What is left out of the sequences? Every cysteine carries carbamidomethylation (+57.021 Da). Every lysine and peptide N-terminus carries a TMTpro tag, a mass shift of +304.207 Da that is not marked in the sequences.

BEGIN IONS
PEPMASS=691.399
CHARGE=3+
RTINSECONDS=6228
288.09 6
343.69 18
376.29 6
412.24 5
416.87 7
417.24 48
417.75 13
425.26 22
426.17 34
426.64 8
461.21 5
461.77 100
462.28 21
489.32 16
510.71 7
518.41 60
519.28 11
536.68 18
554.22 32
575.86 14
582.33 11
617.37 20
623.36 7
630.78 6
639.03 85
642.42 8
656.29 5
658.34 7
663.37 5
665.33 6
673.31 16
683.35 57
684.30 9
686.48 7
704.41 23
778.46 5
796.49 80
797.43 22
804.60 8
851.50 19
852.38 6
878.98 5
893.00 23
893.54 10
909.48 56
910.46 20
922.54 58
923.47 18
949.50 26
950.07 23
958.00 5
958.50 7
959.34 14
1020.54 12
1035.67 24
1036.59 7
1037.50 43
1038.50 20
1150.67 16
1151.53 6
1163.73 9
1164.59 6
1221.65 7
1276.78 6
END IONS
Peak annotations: 288.09 = y2 +LR; 425.26 = y3 +H; 554.22 = y4 +E; 683.35 = y5 +E; 796.49 = y6 +L; 909.48 = y7 +L; 1037.50 = y8 +Q; 1150.67 = y9 +L; 575.86 = y9++; 1221.65 = y10 +A; 376.29 = b1 +A; 489.32 = b2 +L; 617.37 = b3 +Q; 704.41 = b4 +S; 851.50 = b5 +F; 922.54 = b6 +A; 461.77 = b6++; 1035.67 = b7 +L; 518.41 = b7++; 1163.73 = b8 +Q; 582.33 = b8++; 1276.78 = b9 +L; 639.03 = b9++; 893.00 = b13++; 949.50 = b14++ +L; 665.33 = y5-H2O; 778.46 = y6-H2O; 1020.54 = y8-NH3; 684.30 = y5 M+1; 797.43 = y6 M+1; 852.38 = b5 M+1; 910.46 = y7 M+1; 923.47 = b6 M+1; 1036.59 = b7 M+1; 1038.50 = y8 M+1; 1151.53 = y9 M+1; 1164.59 = b8 M+1
Top candidate: ALQSFALQLLEEHLR
Assignment confidence: 0.99
Alternative assignments: none
PTMs: only the fixed ones | Molecular formula: C88[13C]7H155N23[15N]2O26 | Cleavages seen: 14 of 14 | Residues the ladder does not order: none

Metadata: Species of origin: Streptomyces formicae. Recorded for this sample: material: whole-cell biomass; medium: SFM agar; time: 5 days growth. Digestion of the proteins employed trypsin. Fragmentation by CID; spectra measured on Orbitrap Eclipse. Fragments were measured at unit resolution, so match them within 0.5 m/z.